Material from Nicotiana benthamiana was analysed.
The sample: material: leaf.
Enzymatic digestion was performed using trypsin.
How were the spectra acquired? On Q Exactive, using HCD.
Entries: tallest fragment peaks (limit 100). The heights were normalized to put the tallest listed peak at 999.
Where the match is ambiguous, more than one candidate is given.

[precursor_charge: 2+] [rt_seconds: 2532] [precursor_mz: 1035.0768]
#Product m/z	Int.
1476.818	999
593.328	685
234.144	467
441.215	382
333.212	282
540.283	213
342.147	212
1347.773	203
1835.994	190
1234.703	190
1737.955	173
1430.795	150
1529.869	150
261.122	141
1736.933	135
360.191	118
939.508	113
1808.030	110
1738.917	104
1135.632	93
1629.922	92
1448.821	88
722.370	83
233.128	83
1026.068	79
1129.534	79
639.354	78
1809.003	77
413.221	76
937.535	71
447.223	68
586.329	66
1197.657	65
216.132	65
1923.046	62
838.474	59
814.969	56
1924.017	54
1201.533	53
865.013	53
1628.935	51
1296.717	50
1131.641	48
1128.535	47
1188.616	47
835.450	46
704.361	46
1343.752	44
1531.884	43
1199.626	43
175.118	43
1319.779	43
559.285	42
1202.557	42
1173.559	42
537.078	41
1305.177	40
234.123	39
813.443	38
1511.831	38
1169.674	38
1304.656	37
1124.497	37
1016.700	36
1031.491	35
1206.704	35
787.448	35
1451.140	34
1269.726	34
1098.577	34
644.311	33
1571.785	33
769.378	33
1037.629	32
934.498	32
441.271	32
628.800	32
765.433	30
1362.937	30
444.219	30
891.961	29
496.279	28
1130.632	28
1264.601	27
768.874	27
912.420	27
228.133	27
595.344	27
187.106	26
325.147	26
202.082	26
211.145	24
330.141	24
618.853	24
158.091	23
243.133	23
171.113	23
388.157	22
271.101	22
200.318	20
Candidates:
1. C(+39.99)VVVVVSGRPVVLEPYVSK, probability 70%
Precursor neutral mass: 2068.139 Da
Fragment ions: internal VS at 187.106 | y2-18 at 216.132 | internal PY-28 at 233.128 | y2 at 234.144 | internal LE at 243.133 | internal PY at 261.122 | y3 at 333.212 | b3 at 342.147 | internal PYV at 360.191 | a4 at 413.221 | b4 at 441.215 | internal VVLE at 441.271 | internal PYVS at 447.223 | y4 at 496.279 | b5 at 540.283 | y5 at 593.328 | b6 at 639.354 | y6-18 at 704.361 | y6 at 722.370 | y14^2 at 765.433 | b15^2 at 787.448 | y15^2 at 814.969 | y7 at 835.450 | b9 at 939.508 | prec-18^2 at 1026.068 | y10 at 1130.632 | b11 at 1135.632 | a12 at 1206.704 | b12 at 1234.703 | y11-17 at 1269.726 | a13 at 1319.779 | y12 at 1343.752 | b13 at 1347.773 | y13 at 1430.795 | a14 at 1448.821 | b14 at 1476.818 | y14-18 at 1511.831 | y14 at 1529.869 | y15 at 1628.935 | b16 at 1736.933 | b17 at 1835.994 | b18 at 1923.046